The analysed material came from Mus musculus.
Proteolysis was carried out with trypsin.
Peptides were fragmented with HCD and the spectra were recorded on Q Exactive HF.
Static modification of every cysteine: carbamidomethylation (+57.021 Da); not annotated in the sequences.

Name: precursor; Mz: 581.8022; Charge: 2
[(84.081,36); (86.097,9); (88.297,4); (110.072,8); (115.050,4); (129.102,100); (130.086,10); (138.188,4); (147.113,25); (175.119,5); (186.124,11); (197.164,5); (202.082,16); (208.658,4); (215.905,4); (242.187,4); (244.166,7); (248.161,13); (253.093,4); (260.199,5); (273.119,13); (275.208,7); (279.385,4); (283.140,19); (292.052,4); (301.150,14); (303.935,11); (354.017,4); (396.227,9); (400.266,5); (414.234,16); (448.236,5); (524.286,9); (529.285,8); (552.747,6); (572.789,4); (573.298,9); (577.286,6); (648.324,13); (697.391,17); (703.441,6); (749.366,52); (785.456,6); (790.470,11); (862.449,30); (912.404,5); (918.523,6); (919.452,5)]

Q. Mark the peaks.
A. y1 +K (147.11); y2 +T (248.16); y4 +EA (448.24); y5 +E (577.29); y6 +A (648.32); y7 +T (749.37); y8 +I (862.45); y10++ +GK (524.29); b3 +DGK (301.15); b4 +I (414.23); y1-H2O (129.10); y1-NH3 (130.09); b3-H2O (283.14); b4-H2O (396.23); p-H2O++ (572.79); int(GK) (186.12); int(KI) (242.19); Imm-K-NH3 (84.08); Imm-L/I (86.10)

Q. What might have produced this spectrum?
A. DGKITAEEATK (prob. 99%)

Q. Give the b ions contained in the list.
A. b3 and b4.